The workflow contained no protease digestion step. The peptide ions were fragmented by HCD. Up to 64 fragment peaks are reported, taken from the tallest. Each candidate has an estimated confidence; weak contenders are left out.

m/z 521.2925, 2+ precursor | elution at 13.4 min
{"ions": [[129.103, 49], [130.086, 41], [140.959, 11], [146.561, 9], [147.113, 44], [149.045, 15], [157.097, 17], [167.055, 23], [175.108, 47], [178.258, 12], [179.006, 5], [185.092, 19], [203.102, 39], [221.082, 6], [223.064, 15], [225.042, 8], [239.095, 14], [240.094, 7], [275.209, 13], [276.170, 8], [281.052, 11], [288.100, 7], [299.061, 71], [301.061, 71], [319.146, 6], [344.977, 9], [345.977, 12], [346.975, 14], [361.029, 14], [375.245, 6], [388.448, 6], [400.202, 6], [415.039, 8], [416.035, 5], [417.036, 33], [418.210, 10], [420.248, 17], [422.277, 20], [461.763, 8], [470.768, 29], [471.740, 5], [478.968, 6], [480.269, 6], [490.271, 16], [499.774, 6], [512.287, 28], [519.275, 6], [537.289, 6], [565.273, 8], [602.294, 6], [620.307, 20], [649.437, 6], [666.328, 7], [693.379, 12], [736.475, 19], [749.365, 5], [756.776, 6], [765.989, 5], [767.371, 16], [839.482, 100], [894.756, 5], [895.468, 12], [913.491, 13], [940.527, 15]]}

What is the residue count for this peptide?
9 residues.

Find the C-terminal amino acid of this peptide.
That is lysine (K).

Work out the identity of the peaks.
147.113 = y1 +K, 275.209 = y2 +K, 422.277 = y3 +F, 649.437 = y5 +KV, 736.475 = y6 +S, 839.482 = y7 +C, 420.248 = y7^2, 940.527 = y8 +T, 470.768 = y8^2, 203.102 = b2 +TT, 620.307 = b6, 767.371 = b7 +F, 895.468 = b8 +K, 129.103 = y1-18, 130.086 = y1-17, 461.763 = y8-18^2, 185.092 = b2-18, 288.100 = b3-18, 602.294 = b6-18, 749.365 = b7-18, 175.108 = a2, 512.287 = p-18^2, 276.170 = internal-FK, 319.146 = internal-CSK, 418.210 = internal-CSKV

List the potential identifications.
TTCSKVFKK
Assignment confidence: very strong, 99%

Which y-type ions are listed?
y1, y2, y3, y5, y6, y7 and y8.

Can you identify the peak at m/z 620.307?
Peak at m/z 620.307, assigned b6: the first 6 residues (TTCSKV), charge 1+.

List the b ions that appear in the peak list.
b2, b6, b7 and b8.

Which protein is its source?
Zinc finger protein 526 (ZNF526, Q8TF50), residues 335 to 343.